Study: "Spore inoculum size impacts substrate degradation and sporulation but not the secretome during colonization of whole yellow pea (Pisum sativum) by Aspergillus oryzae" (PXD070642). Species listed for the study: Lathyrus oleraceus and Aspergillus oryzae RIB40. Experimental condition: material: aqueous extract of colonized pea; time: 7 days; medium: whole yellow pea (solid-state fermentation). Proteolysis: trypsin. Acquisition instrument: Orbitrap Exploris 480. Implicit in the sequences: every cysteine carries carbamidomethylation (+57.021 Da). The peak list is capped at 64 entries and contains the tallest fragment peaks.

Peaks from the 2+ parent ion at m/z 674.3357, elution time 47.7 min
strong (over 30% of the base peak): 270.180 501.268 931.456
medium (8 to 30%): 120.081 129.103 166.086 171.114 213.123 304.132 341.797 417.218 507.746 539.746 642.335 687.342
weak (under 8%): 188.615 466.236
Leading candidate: LGVM[Oxidation]PFGEPGAEK, good
Modifications: oxidation on M4; Elemental formula: C60H94N14O19S; Monoisotopic mass: 1346.6540 Da; Bonds covered: 5 of 12; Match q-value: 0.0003; Protein's organism: Aspergillus oryzae; Measured neutral mass: 1346.657 Da
Ion assignments: {"y5": 501.268, "y7": 687.342, "y9": 931.456, "y9++": 466.236, "y10++": 539.746, "b2": 171.114, "b3": 270.180, "b4": 417.218, "y1-H2O": 129.103, "p-CH4SO++": 642.335, "int GVM[Oxidation]": 304.132, "immonium F": 120.081}